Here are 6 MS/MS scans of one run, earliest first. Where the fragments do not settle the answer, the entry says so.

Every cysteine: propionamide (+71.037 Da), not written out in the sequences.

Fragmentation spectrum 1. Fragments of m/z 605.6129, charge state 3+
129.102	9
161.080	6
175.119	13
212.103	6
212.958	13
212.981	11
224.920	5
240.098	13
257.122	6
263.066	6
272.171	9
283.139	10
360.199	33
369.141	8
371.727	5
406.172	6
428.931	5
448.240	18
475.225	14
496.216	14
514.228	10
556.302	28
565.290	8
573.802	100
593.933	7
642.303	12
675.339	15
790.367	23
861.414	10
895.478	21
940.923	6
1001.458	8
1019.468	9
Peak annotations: 175.119 [y1 +R], 360.199 [y3 +GQ], 475.225 [y4 +N[Deamidated]], 675.339 [y6 +TV], 790.367 [y7 +D], 861.414 [y8 +A], 1019.468 [y10 +GT], 257.122 [b2 +QQ], 514.228 [b4 +EQ], 1001.458 [y10-H2O], 642.303 [y13-H2O++], 240.098 [b2-NH3], 369.141 [b3-NH3], 496.216 [b4-H2O], 283.139 [internal QPG]
Candidate: QQEQPGQGTADTVN[Deamidated]GQR
Match probability: 99%
Modified residues: deamidation on N14
Theoretical neutral mass: 1813.8191 Da

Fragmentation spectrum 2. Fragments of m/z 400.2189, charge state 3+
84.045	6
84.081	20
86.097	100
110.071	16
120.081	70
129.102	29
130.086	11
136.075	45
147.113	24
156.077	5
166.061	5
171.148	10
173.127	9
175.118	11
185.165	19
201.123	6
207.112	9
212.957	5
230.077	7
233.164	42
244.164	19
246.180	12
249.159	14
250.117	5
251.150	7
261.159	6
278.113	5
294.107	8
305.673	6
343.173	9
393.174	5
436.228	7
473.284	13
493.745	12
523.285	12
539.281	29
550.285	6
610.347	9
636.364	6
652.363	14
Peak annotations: 175.118 [y1 +R], 473.284 [y4 +NAI], 610.347 [y5 +H], 305.673 [y5++], 436.228 [y7++ +NF], 493.745 [y8++ +D], 550.285 [y9++ +I], 185.165 [a2], 230.077 [internal DN], 86.097 [imm(L/I)], 110.071 [imm(H)], 120.081 [imm(F)]
Candidate: VIDNFHNAIR
Match probability: 75%

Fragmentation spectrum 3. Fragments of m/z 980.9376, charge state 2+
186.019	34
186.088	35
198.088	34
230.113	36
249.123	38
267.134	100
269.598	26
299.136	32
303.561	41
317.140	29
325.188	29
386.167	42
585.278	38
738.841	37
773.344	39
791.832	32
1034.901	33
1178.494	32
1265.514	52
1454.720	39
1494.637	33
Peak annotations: 267.134 [y2 +FT], 186.088 [b2 +GQ], 585.278 [b5 +YVH], 1178.494 [b12], 1265.514 [b13 +S], 1494.637 [b15 +TQ], 249.123 [y2-H2O], 230.113 [internal TQ]
Candidate: GQYVHM[Oxidation]GSSGSASTQSLFT
Match probability: 90%
Modified residues: oxidation on M6
Theoretical neutral mass: 1959.8633 Da

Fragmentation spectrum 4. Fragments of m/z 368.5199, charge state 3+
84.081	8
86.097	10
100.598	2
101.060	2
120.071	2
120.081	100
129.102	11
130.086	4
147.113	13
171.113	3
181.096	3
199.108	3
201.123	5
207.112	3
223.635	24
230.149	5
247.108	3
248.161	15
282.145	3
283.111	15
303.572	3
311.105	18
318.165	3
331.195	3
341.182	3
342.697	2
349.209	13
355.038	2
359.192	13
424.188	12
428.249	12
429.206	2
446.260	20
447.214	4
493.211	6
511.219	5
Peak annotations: 147.113 [y1 +K], 248.161 [y2 +T], 349.209 [y3 +T], 446.260 [y4 +P], 223.635 [y4++], 311.105 [b2 +M[Dioxidation]F], 424.188 [b3 +L], 511.219 [b4 +S], 129.102 [y1-H2O], 130.086 [y1-NH3], 230.149 [y2-H2O], 331.195 [y3-H2O], 428.249 [y4-H2O], 493.211 [b4-H2O], 283.111 [a2], 171.113 [internal PT-CO], 181.096 [internal PT-H2O], 199.108 [internal PT], 201.123 [internal LS], 84.081 [imm(K-NH3)], 86.097 [imm(L/I)], 120.081 [imm(F)]
Candidate: M[Dioxidation]FLSFPTTK
Match probability: 85%
Modified residues: dioxidation on M1
Theoretical neutral mass: 1102.5369 Da

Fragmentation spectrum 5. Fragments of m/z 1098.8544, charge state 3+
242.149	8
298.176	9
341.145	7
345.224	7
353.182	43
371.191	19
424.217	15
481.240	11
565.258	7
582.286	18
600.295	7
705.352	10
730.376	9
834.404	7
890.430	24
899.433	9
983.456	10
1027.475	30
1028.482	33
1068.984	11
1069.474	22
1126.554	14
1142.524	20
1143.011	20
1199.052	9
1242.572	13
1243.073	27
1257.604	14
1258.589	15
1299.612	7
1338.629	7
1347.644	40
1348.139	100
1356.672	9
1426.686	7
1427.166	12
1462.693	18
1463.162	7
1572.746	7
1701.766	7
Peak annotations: 345.224 [y3 +GLR], 705.352 [y7], 353.182 [y7++], 890.430 [y9 +GQ], 1027.475 [y10 +H], 1126.554 [y11 +V], 1257.604 [y12 +M], 1356.672 [y13 +V], 1572.746 [y15 +SQ[Deamidated]], 1701.766 [y16 +E], 983.456 [y18++ +TY], 1069.474 [y20++ +GD], 1143.011 [y21++ +F], 1243.073 [y23++ +SL], 1299.612 [y24++ +L], 1348.139 [y25++ +P], 1427.166 [y27++ +GT], 1462.693 [y28++ +A], 371.191 [b3 +ELQ], 600.295 [b6 +AGT], 424.217 [b4-H2O], 481.240 [b5-H2O], 582.286 [b6-H2O], 242.149 [internal LQ], 298.176 [internal PLS], 1028.482 [y10 M+1]
Candidate: ELQAGTPLSLFGDTYESQ[Deamidated]VMVHGQGSSEGLR
Match probability: 95%
Modified residues: deamidation on Q18
Theoretical neutral mass: 3293.5510 Da

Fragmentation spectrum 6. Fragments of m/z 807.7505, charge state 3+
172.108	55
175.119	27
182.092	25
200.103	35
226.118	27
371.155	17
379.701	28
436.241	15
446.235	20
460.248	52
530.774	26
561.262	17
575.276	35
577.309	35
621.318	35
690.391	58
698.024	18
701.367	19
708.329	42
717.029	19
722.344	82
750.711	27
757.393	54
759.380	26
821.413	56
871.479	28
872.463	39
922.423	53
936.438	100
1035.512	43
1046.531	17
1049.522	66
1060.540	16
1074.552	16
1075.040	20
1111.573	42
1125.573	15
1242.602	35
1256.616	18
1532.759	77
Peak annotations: 175.119 [y1 +R], 460.248 [y4 +AAE[Methyl]], 575.276 [y5 +D], 722.344 [y6 +F], 821.413 [y7 +V], 936.438 [y8 +D], 1049.522 [y9 +L], 1532.759 [y14], 1111.573 [y20++], 200.103 [b2 +QA], 182.092 [b2-H2O], 759.380 [b7-NH3], 379.701 [b7-H2O++], 871.479 [b8-H2O], 872.463 [b8-NH3], 436.241 [b8-H2O++], 1242.602 [b12-NH3], 621.318 [b12-H2O++], 172.108 [a2], 226.118 [internal PQ], 371.155 [internal PSGE], 577.309 [internal PQTIH], 690.391 [internal PQTIHL]
Candidate: QAPQTIHLPSGEILDVFDAAE[Methyl]R
Match probability: 35%

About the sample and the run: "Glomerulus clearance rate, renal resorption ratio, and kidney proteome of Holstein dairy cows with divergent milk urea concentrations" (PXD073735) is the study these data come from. The biological material was derived from Bos taurus. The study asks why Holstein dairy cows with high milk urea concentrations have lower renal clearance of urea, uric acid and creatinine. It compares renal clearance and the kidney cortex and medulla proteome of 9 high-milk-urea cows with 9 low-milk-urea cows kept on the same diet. The sample: strain: German Holstein; material: kidney cortex and medulla; medium: total mixed ration, 15% crude protein. Enzyme: trypsin. Mass spectrometer used: Q Exactive HF.